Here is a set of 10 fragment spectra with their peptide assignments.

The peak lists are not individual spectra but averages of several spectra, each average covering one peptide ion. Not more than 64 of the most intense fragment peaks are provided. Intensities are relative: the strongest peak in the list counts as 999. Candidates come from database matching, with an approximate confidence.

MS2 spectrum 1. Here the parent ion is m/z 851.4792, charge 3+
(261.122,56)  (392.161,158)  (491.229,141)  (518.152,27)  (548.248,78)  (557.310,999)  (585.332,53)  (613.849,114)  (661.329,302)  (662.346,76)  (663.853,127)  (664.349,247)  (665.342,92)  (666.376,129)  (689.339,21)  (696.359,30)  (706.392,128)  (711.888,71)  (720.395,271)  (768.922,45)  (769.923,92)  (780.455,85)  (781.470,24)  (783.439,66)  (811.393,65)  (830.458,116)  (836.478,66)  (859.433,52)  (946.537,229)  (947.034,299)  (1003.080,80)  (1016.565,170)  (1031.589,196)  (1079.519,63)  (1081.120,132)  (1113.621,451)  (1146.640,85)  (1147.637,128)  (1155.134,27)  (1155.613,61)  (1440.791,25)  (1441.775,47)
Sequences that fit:
1. M(ox)IMVGLPTKPLEIPPFDLIIGNK (prob. 0.98)
Modifications: oxidation on M1
Intensity explained: 74%
Fragment annotation: b_2 (261.122); b_3 (392.161); b_4 (491.229); b_5 (548.248); y_10++ (557.310); y_11++ (613.849); b_6 (661.329); b_12++ (663.853); internal PTKPLE (666.376); b_13-NH3++ (711.888); b_13++ (720.395); b_14++ (768.922); y_14++ (783.439); b_8 (859.433); y_17++ (946.537); y_17++ 13C (947.034); y_18++ (1003.080); y_9 (1016.565); y_19++ (1031.589); y_20++ (1081.120); y_10 (1113.621); b_21++ (1146.640)

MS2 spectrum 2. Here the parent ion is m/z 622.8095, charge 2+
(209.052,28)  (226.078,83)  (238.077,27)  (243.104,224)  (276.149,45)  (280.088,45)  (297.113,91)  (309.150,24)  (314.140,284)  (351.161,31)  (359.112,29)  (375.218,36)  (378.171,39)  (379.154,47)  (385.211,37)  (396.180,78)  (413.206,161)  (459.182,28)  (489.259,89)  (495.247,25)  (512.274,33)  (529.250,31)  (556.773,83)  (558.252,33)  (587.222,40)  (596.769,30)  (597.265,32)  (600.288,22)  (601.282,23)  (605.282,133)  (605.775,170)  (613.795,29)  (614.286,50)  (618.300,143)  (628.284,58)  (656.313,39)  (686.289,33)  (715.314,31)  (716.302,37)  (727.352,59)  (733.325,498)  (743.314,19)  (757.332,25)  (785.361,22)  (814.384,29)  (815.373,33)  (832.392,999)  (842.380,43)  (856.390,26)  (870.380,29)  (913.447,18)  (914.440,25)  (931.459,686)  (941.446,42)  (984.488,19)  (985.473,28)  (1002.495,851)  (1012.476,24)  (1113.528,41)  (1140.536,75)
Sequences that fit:
1. NQAVVDENVEK (prob. 0.99)
Modifications: none
Intensity explained: 81%
Fragment annotation: b_2-NH3 (226.078); b_2 (243.104); y_2 (276.149); b_3-NH3 (297.113); b_3 (314.140); internal DEN (359.112); y_3 (375.218); a_4 (385.211); b_4-NH3 (396.180); b_4 (413.206); y_4 (489.259); b_5-NH3 (495.247); b_5 (512.274); y_10-H2O++ (556.773); y_5-H2O (600.288); p-H2O++ (613.795); p-NH3++ (614.286); y_5 (618.300); y_6-H2O (715.314); y_6-NH3 (716.302); y_6 (733.325); y_7-H2O (814.384); y_7-NH3 (815.373); y_7 (832.392); a_8 (842.380); b_8 (870.380); y_8-H2O (913.447); y_8-NH3 (914.440); y_8 (931.459); y_9-H2O (984.488); y_9-NH3 (985.473); y_9 (1002.495); y_10-NH3 (1113.528)

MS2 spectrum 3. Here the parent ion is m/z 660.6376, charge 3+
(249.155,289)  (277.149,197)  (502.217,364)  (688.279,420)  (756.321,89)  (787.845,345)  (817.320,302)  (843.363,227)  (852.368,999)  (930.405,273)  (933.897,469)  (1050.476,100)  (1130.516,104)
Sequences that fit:
1. LYEGSYHSILEGEPDDR (prob. 0.99)
Modifications: none
Intensity explained: 98%
Fragment annotation: a_2 (249.155); b_2 (277.149); y_4 (502.217); y_6 (688.279); y_14++ (787.845); y_7 (817.320); y_15-H2O++ (843.363); y_15++ (852.368); y_8 (930.405); y_16++ (933.897); b_9 (1050.476); y_10 (1130.516)

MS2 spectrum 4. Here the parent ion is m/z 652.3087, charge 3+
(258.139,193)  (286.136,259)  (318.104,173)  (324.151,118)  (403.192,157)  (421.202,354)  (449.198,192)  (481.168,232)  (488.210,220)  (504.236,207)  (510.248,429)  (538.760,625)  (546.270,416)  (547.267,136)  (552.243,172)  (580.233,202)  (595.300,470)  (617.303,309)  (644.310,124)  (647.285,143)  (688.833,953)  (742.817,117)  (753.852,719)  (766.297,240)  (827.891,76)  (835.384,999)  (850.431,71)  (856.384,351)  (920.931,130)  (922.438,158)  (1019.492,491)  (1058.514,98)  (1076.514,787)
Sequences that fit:
1. N(deam)GIYMADIGPSFAAHAYR (prob. 0.99)
Modifications: deamidation on N1
Intensity explained: 76%
Fragment annotation: a_3 (258.139); b_3 (286.136); internal MAD (318.104); internal PSFA (403.192); a_4 (421.202); b_4 (449.198); internal YMAD (481.168); y_9++ (510.248); y_10++ (538.760); y_4 (546.270); y_4 13C (547.267); a_5 (552.243); b_5 (580.233); y_11++ (595.300); y_5 (617.303); y_14++ (753.852); b_7 (766.297); y_15++ (835.384); y_8 (922.438); y_9 (1019.492); y_10-H2O (1058.514); y_10 (1076.514)

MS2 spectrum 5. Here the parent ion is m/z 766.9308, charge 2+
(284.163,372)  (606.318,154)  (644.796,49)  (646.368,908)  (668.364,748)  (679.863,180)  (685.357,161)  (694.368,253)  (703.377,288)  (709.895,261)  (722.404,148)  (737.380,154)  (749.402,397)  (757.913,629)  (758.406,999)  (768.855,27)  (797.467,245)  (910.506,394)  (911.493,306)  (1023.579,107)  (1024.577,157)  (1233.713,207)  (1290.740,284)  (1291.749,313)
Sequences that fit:
1. NQGPLLNKPSTVHK (prob. 0.99)
Modifications: none
Intensity explained: 62%
Fragment annotation: y_2 (284.163); b_6-NH3 (606.318); y_6 (668.364); b_13-NH3++ (685.357); y_13++ (709.895); b_7 (737.380); p-H2O++ (757.913); p-NH3++ (758.406); y_8 (910.506); y_9 (1023.579); y_11 (1233.713); y_12 (1290.740); y_12 13C (1291.749)

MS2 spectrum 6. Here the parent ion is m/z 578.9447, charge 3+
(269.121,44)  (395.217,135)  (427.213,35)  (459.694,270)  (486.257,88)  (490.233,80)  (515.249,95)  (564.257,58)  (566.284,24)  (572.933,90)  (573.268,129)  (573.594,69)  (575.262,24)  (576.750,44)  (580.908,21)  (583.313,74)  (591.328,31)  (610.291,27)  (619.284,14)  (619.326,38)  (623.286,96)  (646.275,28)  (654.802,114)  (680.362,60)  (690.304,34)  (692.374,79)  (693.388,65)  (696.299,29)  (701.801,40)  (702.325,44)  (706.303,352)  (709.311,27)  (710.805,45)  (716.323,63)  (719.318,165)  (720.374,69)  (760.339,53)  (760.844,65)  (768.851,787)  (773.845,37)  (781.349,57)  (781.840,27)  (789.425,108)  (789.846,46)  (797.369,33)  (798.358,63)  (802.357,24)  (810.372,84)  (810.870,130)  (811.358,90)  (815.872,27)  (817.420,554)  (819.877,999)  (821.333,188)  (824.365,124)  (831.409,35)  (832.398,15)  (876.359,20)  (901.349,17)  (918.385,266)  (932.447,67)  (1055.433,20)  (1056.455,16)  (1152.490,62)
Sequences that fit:
1. PTVERPHPDSEWER (prob. 0.99)
Modifications: none
Intensity explained: 64%
Fragment annotation: b_4 (427.213); y_7++ (459.694); internal TVER (486.257); y_3 (490.233); b_9++ (515.249); b_5-NH3 (566.284); p-H2O+++ (572.933); p-NH3+++ (573.268); p-NH3+++ 13C (573.594); y_9++ (576.750); b_5 (583.313); b_11++ (623.286); y_10++ (654.802); b_6 (680.362); y_5 (706.303); y_11-NH3++ (710.805); b_12++ (716.323); y_11++ (719.318); y_12-NH3++ (760.339); y_12-NH3++ 13C (760.844); y_12++ (768.851); a_7 (789.425); y_13-H2O++ (810.372); y_13-NH3++ (810.870); y_13-NH3++ 13C (811.358); b_7 (817.420); y_6 (821.333); y_7-NH3 (901.349); y_7 (918.385); y_8 (1055.433); y_9 (1152.490)

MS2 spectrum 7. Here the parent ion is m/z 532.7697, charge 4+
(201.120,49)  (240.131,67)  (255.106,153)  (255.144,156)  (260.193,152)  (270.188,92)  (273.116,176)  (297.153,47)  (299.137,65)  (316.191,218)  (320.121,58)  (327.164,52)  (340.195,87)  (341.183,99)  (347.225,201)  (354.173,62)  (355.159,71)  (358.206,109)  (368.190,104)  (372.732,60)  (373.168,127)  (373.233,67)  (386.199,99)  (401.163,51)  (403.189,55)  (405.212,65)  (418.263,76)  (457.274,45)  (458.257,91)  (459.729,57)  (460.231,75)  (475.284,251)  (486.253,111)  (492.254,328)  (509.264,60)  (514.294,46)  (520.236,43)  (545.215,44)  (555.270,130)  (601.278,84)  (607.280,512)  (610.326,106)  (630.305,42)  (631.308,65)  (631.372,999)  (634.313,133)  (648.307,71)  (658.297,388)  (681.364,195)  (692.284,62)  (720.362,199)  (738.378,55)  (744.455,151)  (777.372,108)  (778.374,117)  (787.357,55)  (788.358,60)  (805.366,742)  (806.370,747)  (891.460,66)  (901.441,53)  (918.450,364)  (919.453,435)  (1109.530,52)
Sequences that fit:
1. LRQPDAQENGWLLDGYPR (prob. 0.99)
Modifications: none
Intensity explained: 21%
Fragment annotation: y_2-NH3 (255.144); b_2 (270.188); b_5-NH3++ (297.153); b_6++ (341.183); b_7++ (405.212); y_4 (492.254); b_10++ (555.270); y_5 (607.280); b_5 (610.326); b_11++ (648.307); b_6 (681.364); y_6 (720.362); b_10 (1109.530)

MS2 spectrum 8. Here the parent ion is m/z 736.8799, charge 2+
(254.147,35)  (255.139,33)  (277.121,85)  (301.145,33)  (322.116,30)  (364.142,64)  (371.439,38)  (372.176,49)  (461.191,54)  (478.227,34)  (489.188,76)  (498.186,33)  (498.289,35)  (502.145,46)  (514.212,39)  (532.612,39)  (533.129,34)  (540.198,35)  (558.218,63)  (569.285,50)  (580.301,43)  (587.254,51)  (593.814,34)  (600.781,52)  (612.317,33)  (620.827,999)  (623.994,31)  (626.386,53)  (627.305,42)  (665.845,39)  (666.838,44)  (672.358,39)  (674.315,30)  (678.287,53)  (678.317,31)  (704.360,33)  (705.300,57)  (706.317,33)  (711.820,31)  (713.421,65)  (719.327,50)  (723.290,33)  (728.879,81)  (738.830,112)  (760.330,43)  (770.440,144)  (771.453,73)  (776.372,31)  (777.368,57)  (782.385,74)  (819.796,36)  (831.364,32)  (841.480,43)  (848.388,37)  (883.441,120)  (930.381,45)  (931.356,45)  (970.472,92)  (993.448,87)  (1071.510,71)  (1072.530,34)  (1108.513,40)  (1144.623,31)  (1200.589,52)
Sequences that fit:
1. MTPGSSAAGSGVVVPR (prob. 0.90)
Modifications: none
Intensity explained: 37%
Fragment annotation: y_2-NH3 (255.139); internal GSGV (301.145); y_14-NH3++ (612.317); y_14++ (620.827); y_6 (626.386); y_7 (713.421); b_9 (760.330); y_8 (770.440); y_8 13C (771.453); y_9 (841.480)

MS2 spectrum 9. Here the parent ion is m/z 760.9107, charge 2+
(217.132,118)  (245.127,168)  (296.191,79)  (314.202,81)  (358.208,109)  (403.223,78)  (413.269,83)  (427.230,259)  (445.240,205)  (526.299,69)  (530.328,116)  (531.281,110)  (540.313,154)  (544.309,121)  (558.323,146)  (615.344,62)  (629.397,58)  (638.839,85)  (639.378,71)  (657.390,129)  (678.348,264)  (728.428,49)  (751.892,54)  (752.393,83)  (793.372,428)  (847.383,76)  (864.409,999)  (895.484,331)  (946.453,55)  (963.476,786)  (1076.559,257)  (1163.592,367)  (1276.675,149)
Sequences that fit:
1. LMLSLVADFQQQK (prob. 0.99)
Modifications: none
Intensity explained: 91%
Fragment annotation: a_2 (217.132); b_2 (245.127); internal LSL-H2O (296.191); internal LSL (314.202); b_3 (358.208); y_3 (403.223); internal LSLV (413.269); b_4-H2O (427.230); b_4 (445.240); a_5 (530.328); y_4 (531.281); b_5-H2O (540.313); b_5 (558.323); a_6 (629.397); y_11++ (638.839); b_6-H2O (639.378); b_6 (657.390); y_5 (678.348); b_7 (728.428); p-H2O++ (751.892); p-NH3++ (752.393); y_6 (793.372); y_7-NH3 (847.383); y_7 (864.409); y_8-NH3 (946.453); y_8 (963.476); y_9 (1076.559); y_10 (1163.592); y_11 (1276.675)

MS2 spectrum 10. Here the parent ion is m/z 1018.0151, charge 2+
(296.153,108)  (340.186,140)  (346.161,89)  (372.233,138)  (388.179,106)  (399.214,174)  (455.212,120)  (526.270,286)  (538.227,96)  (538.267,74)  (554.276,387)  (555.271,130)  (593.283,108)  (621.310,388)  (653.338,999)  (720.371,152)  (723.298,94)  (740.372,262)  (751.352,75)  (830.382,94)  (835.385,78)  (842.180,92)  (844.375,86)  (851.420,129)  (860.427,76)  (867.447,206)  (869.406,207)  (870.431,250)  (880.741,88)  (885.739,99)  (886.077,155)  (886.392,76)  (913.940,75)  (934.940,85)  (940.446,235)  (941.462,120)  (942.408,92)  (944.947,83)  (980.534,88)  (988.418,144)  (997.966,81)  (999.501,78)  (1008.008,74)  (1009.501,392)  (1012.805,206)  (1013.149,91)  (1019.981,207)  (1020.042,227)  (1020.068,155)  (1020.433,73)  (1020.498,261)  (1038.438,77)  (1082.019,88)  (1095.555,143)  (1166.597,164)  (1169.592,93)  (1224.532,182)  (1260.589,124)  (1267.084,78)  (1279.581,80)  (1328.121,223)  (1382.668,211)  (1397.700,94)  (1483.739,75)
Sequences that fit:
1. PLEDVVSEADIFVTTTGNK (prob. 0.99)
Modifications: none
Intensity explained: 45%
Fragment annotation: b_3 (340.186); b_4 (455.212); b_5 (554.276); b_5 13C (555.271); y_6 (621.310); b_6 (653.338); y_7 (720.371); b_7 (740.372); b_8-H2O (851.420); y_8 (867.447); b_8 (869.406); b_9 (940.446); b_9 13C (941.462); y_9 (980.534); p-NH3++ (1009.501); y_10 (1095.555); y_11 (1166.597); y_13 (1382.668)

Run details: The sample was sourced from Zea mays. Fragmentation by CID.